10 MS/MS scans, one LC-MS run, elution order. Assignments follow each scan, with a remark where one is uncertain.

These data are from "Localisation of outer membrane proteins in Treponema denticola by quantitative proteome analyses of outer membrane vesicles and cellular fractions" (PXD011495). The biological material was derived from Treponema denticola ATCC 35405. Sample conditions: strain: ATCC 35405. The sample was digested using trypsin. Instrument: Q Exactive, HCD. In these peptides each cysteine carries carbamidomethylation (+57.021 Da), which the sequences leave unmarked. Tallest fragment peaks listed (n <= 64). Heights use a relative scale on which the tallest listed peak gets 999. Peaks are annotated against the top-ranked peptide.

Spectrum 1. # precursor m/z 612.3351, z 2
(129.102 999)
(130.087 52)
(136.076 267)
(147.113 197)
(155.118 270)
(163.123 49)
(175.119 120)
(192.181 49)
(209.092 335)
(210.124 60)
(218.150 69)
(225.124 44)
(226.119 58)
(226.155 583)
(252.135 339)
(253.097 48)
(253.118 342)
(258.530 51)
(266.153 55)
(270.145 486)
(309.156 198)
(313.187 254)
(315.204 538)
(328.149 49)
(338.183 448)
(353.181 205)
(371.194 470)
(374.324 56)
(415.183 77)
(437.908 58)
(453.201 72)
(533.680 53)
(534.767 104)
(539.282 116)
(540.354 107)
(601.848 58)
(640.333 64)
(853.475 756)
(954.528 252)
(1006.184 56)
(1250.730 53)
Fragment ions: {"129.102": "y1-H2O", "130.087": "y1-NH3", "147.113": "y1", "218.150": "y2", "226.155": "int(PK)", "252.135": "b2-H2O", "253.118": "b2-NH3", "270.145": "b2", "313.187": "int(SPK)", "315.204": "y3", "328.149": "int(TPE)", "353.181": "b3-H2O", "371.194": "b3", "415.183": "int(TPES)", "539.282": "b10(2+)", "540.354": "y5", "853.475": "y8", "954.528": "y9"}
Call: [Delta:H(2)C(2)]-DKTPESPKPAK 0.60

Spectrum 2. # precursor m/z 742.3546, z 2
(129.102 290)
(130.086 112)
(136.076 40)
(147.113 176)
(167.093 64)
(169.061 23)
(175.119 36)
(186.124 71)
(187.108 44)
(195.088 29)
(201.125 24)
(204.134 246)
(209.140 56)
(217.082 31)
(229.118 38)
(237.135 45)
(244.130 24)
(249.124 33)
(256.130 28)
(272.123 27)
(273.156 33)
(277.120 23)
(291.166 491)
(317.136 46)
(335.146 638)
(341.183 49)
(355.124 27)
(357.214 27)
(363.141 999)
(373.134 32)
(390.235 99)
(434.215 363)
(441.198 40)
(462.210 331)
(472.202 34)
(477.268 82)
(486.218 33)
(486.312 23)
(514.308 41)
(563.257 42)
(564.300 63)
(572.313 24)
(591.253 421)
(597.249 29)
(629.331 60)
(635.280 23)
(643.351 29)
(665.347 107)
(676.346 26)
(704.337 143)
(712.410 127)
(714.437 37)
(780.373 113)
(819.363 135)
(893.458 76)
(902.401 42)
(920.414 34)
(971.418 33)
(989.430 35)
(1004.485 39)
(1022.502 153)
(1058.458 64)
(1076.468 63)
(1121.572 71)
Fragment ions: {"129.102": "y1-H2O", "130.086": "y1-NH3", "147.113": "y1", "167.093": "int(GH-CO)", "169.061": "b2", "186.124": "y2-H2O", "187.108": "y2-NH3", "195.088": "int(GH)", "201.125": "int(VE-CO)", "204.134": "y2", "209.140": "int(HV-CO)", "217.082": "int(DT)", "229.118": "int(VE)", "237.135": "int(HV)", "244.130": "int(VSG)", "273.156": "y3-H2O", "291.166": "y3", "335.146": "a4", "363.141": "b4", "390.235": "y4", "434.215": "a5", "462.210": "b5", "477.268": "y5", "563.257": "a6", "564.300": "y6", "591.253": "b6", "665.347": "y7", "676.346": "a7", "704.337": "b7", "780.373": "y8", "819.363": "b8", "893.458": "y9", "902.401": "b9-H2O", "920.414": "b9", "989.430": "b10-H2O", "1004.485": "y10-H2O", "1022.502": "y10", "1076.468": "b11-H2O", "1121.572": "y11"}
Call: AN[Ammonia-loss]GHVEIDTSSVSGK 0.70

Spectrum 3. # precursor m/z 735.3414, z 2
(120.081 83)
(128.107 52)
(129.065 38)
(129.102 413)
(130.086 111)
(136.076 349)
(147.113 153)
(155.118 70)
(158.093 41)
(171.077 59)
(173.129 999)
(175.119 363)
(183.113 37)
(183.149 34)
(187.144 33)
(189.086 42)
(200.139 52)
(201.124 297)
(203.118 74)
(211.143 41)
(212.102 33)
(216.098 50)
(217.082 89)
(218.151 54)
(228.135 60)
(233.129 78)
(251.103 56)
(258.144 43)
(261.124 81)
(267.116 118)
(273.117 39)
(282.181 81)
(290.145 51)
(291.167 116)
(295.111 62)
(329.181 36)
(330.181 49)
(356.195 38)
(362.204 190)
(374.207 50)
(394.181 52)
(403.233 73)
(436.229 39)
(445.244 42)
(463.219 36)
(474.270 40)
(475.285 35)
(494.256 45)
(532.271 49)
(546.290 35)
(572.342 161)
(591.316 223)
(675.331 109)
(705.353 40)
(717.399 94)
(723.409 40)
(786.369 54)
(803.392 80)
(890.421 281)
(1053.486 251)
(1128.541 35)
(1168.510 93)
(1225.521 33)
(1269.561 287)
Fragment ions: {"136.076": "imm Y", "158.093": "y1-NH3", "173.129": "a2", "175.119": "y1", "183.113": "b2-H2O", "189.086": "int(TD-CO)", "201.124": "b2", "216.098": "int(SQ)", "217.082": "int(TD)", "251.103": "int(YS)", "273.117": "y2-NH3", "290.145": "y2", "403.233": "y3", "532.271": "y4", "675.331": "y5", "786.369": "y6-NH3", "803.392": "y6", "890.421": "y7", "1053.486": "y8", "1168.510": "y9", "1269.561": "y10"}
Call: TVTDYSQE[Methyl]EIDR 0.50; else TVTDYSQEE[Methyl]IDR 0.35
Localization is not certain.
Source protein: Elongation factor G (TDE_0947, Q73P52)

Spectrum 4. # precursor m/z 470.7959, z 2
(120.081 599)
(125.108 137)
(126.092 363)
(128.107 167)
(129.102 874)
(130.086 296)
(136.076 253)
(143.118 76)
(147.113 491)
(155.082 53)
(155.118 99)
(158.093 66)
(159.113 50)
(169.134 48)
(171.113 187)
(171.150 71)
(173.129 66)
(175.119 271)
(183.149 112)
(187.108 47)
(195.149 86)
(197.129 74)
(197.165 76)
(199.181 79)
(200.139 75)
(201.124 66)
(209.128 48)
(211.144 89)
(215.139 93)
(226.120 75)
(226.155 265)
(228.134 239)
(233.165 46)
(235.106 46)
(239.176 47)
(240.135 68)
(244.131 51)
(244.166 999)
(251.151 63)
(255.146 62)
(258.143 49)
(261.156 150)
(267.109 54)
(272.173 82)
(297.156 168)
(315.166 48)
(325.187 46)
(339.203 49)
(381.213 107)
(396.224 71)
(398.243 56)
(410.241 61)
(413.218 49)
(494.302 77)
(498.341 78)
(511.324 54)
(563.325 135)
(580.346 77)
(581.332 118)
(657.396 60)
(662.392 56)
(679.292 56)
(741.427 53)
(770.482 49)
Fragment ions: {"129.102": "y1-H2O", "130.086": "y1-NH3", "143.118": "a1", "147.113": "y1", "171.113": "b1", "226.155": "y2-H2O", "244.166": "y2", "297.156": "int(NLS-H2O)", "315.166": "int(NLS)", "381.213": "b3-NH3", "398.243": "b3", "494.302": "b4-NH3", "511.324": "b4", "580.346": "b5-H2O", "581.332": "b5-NH3", "657.396": "y6", "770.482": "y7"}
Call: [Acetyl]-KLNLSVPK 0.90
Intensity explained: 46%; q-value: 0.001; Source protein: Pyruvate ferredoxin/flavodoxin oxidoreductase family protein (TDE_0665, Q73PY0)

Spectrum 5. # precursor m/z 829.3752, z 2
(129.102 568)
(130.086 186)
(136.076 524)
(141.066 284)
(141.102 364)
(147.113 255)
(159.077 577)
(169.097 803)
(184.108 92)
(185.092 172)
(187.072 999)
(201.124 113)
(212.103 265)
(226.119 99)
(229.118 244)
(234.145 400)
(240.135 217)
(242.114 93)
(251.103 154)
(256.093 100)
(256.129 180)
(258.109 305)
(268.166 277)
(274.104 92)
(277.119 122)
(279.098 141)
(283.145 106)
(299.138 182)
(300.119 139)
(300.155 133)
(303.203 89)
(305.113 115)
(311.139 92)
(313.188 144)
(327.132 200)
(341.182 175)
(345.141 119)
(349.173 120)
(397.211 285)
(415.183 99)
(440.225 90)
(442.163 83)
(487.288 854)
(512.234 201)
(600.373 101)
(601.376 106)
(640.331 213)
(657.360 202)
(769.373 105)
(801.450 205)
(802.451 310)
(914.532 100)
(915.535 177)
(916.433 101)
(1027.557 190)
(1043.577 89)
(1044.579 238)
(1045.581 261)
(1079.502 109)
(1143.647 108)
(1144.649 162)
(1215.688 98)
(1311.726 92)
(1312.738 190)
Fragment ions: {"129.102": "y1-H2O", "130.086": "y1-NH3", "136.076": "imm Y", "147.113": "y1", "159.077": "a2", "187.072": "b2", "234.145": "y2", "300.155": "b3", "349.173": "y3", "415.183": "b4", "442.163": "int(DYY)", "512.234": "y4", "640.331": "y5", "769.373": "y6", "1079.502": "y8"}
Call: GELDYYFEKYDSK at M+1 0.99
Intensity explained: 33%; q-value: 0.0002; Source protein: Uncharacterized protein (TDE_1327, Q73N29)

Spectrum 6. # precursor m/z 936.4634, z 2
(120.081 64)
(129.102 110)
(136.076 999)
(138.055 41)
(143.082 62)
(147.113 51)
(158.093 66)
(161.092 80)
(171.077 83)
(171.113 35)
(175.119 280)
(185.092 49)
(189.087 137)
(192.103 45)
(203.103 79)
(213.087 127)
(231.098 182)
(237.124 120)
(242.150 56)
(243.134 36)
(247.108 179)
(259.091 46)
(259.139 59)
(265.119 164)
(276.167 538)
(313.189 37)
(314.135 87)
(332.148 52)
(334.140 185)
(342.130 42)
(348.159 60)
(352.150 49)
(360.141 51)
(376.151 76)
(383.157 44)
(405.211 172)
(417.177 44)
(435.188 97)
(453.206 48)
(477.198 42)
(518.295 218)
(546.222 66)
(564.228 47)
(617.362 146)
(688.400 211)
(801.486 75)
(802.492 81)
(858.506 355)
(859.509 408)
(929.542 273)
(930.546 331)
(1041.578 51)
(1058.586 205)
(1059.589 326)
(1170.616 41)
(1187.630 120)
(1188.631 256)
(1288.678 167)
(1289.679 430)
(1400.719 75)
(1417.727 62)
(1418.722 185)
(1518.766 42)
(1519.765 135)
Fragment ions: {"136.076": "imm Y", "158.093": "y1-NH3", "161.092": "a2", "171.077": "b2-H2O", "171.113": "int(GL)", "175.119": "y1", "189.087": "b2", "203.103": "int(TE-CO)", "213.087": "int(TE-H2O)", "231.098": "int(TE)", "237.124": "int(TY-CO)", "242.150": "int(AGL)", "243.134": "int(IE)", "247.108": "int(TY-H2O)", "259.091": "int(EE)", "259.139": "y2-NH3", "265.119": "int(TY)", "276.167": "y2", "313.189": "int(AGLA)", "314.135": "int(TET-H2O)", "332.148": "int(TET)", "334.140": "b3-H2O", "342.130": "int(ETE-H2O)", "352.150": "b3", "360.141": "int(ETE)", "405.211": "y3", "435.188": "b4-H2O", "518.295": "y4", "564.228": "b5-H2O", "617.362": "y5", "688.400": "y6", "801.486": "y7", "802.492": "y7+i", "858.506": "y8", "859.509": "y8+i", "929.542": "y9", "930.546": "y9+i", "1058.586": "y10", "1059.589": "y10+i", "1187.630": "y11", "1188.631": "y11+i", "1288.678": "y12", "1289.679": "y12+i", "1417.727": "y13", "1418.722": "y13+i", "1518.766": "y14", "1519.765": "y14+i"}
Call: STYTETEEAGLAVIETR at M+2 0.99
Intensity explained: 89%; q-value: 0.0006; Source protein: cysteine desulfurase (TDE_2460, Q73JP9)

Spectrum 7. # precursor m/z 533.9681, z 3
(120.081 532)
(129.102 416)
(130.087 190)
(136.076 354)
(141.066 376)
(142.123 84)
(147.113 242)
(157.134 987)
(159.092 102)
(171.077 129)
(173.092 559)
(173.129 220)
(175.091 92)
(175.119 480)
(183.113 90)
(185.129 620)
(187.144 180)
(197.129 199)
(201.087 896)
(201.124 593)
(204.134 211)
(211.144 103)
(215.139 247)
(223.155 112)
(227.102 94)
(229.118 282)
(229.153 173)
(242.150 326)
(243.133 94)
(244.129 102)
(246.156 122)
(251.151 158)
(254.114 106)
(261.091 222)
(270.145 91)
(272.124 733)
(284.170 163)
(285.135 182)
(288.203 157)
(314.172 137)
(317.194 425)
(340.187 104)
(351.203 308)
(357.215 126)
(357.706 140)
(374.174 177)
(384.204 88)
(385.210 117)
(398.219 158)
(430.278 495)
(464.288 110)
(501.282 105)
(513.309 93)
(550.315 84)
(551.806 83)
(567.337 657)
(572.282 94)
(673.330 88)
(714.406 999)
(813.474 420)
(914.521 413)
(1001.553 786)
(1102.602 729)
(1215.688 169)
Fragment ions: no ion series assigned
Call: no reliable match

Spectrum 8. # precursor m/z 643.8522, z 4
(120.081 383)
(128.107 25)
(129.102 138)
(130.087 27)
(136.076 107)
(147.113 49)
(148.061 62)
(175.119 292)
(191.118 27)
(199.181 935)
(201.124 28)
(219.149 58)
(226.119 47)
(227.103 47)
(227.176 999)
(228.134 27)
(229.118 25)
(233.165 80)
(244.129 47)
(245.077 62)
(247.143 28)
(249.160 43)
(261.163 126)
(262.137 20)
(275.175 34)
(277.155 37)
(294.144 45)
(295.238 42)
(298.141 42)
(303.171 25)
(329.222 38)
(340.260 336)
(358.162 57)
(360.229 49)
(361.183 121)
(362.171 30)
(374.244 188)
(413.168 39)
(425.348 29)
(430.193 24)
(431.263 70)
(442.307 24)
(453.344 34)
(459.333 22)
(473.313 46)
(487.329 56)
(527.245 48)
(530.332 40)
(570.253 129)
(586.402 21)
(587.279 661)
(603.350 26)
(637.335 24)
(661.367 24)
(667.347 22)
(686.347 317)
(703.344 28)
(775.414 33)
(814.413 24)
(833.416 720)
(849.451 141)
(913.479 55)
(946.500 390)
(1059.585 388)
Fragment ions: {"120.081": "imm F", "129.102": "y1-H2O", "130.087": "y1-NH3", "136.076": "imm Y", "147.113": "y1", "244.129": "y2-NH3", "374.244": "y3", "431.263": "y4", "530.332": "y5", "637.335": "b16(3+)", "661.367": "y6", "667.347": "b11-H2O(2+)", "703.344": "b12-NH3(2+)", "775.414": "y7", "946.500": "b16-H2O(2+)"}
Call: YDKIKDIAFEQAFILNMVGINK at M+2 0.90
Intensity explained: 19%; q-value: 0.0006; Source protein: Protease II (ptrB, Q73KS7)

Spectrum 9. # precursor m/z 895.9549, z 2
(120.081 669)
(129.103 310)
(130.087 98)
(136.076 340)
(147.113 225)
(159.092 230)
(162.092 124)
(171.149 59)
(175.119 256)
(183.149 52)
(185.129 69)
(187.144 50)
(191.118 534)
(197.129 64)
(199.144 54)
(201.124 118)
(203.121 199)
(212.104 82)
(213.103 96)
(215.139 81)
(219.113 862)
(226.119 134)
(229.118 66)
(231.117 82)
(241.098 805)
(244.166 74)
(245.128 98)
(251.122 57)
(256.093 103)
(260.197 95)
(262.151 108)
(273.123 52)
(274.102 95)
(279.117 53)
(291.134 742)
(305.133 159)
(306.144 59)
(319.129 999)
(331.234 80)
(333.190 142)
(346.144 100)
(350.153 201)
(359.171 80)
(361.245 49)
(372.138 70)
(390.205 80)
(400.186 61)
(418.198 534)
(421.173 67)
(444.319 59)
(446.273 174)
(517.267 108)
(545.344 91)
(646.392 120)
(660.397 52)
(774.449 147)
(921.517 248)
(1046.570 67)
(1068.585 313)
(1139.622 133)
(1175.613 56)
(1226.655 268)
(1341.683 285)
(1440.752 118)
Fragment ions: {"120.081": "imm F", "175.119": "y1", "191.118": "a2", "219.113": "b2", "245.128": "y2-NH3", "256.093": "int(DSA-H2O)", "262.151": "y2", "274.102": "int(DSA)", "306.144": "int(SAF)", "333.190": "y3", "346.144": "int(MVD)", "350.153": "b3", "421.173": "int(DSAF)", "446.273": "y4", "545.344": "y5", "646.392": "y6", "774.449": "y7", "921.517": "y8", "1068.585": "y9", "1139.622": "y10", "1226.655": "y11", "1341.683": "y12", "1440.752": "y13"}
Call: AFMVDSAFFQTVLASR at M+1 0.99
Intensity explained: 43%; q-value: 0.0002; Source protein: Flagellar biosynthesis protein FlhA (flhA, Q73RN3)

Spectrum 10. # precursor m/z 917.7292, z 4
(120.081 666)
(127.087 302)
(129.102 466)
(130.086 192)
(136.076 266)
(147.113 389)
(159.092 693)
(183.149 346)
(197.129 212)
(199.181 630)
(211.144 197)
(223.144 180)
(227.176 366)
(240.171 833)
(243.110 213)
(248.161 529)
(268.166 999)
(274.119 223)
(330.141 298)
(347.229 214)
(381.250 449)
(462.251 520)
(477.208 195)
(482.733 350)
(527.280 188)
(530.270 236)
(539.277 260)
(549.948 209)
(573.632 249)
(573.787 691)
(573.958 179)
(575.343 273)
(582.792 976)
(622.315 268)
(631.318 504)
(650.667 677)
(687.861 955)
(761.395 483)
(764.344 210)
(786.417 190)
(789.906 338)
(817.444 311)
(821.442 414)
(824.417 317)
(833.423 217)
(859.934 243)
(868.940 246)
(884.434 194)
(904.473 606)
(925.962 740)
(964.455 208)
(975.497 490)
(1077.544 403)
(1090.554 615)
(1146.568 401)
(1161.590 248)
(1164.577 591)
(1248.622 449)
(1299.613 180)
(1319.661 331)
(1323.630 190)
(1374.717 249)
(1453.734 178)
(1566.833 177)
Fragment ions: {"120.081": "imm F", "129.102": "y1-H2O", "130.086": "y1-NH3", "147.113": "y1", "159.092": "imm W", "183.149": "int(PI-CO)", "211.144": "int(PI)", "243.110": "int(NQ)", "248.161": "y2", "274.119": "int(WS)", "330.141": "int(SNQ)", "347.229": "y3", "462.251": "y4", "482.733": "b10(2+)", "530.270": "b11-H2O(2+)", "539.277": "b11(2+)", "573.787": "b12-H2O(2+)", "575.343": "y5", "582.792": "b12(2+)", "622.315": "b13-H2O(2+)", "631.318": "b13(2+)", "650.667": "b20(3+)", "687.861": "b14(2+)", "761.395": "b15(2+)", "764.344": "b8", "789.906": "b16(2+)", "817.444": "y7", "824.417": "b17-H2O(2+)", "833.423": "b17(2+)", "859.934": "b18-H2O(2+)", "868.940": "b18(2+)", "904.473": "y8", "925.962": "b19(2+)", "964.455": "b10", "975.497": "b20(2+)", "1077.544": "b11", "1090.554": "y9", "1146.568": "b12-H2O", "1161.590": "y10", "1164.577": "b12", "1248.622": "y11", "1319.661": "y12", "1374.717": "b14"}
Call: GGHGSRPDLSISPIFGSANVLTALASAWSNQIDVTK at M+1 0.99
Intensity explained: 72%; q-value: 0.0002; Source protein: Peptidase, M20/M25/M40 family (TDE_0816, Q73PI3)